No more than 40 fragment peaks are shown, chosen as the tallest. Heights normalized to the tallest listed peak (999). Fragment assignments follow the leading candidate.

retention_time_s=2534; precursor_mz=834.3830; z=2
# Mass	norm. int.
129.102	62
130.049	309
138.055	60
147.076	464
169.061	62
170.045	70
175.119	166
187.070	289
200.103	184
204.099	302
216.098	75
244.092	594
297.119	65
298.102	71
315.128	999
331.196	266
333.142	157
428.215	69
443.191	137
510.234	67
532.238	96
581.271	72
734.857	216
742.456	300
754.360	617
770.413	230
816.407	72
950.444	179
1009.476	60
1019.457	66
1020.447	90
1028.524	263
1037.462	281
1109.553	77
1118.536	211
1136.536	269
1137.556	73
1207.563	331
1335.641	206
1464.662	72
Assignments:
y(1)+ +Q	147.076
y(2)+ +G	204.099
y(3)+ +E	333.142
y(5)+ +AQ	532.238
b(2)+ +NE	244.092
b(3)+ +A	315.128
b(4)+ +I	428.215
b(9)+	950.444
b(10)+ +S	1037.462
b(11)+ +V	1136.536
b(12)+ +A	1207.563
b(13)+ +Q	1335.641
b(14)+ +E	1464.662
y(1)-NH3+	130.049
y(2)-NH3+	187.070
y(4)-H2O+	443.191
b(3)-H2O+	297.119
b(3)-NH3+	298.102
b(10)-H2O+	1019.457
b(10)-NH3+	1020.447
b(10)-H2O++	510.234
b(11)-H2O+	1118.536
a(2)+	216.098
a(10)+	1009.476
int QA	200.103
Interpretation: NEAIQAAHDSVAQEGQ
Est. probability: 0.99
Mods: none | Elemental formula: C67H106N22O28 | Monoisotopic mass: 1666.7547 Da | Bond coverage: 10 of 15 | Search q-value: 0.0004 | Source protein: Ubiquitin carboxyl-terminal hydrolase isozyme L1 (Uchl1, Q9R0P9) | Position in protein: 136-151 | Neutral mass: 1666.751 Da | Residues the ladder does not order: N1-E2, Q5-D9

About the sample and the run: The specimen is from Mus musculus. Sample conditions: material: whole brain; genotype: wild type (Grb2 fl/fl control). Peptides were produced with trypsin as the protease. Spectra were recorded on Q Exactive Plus using HCD fragmentation.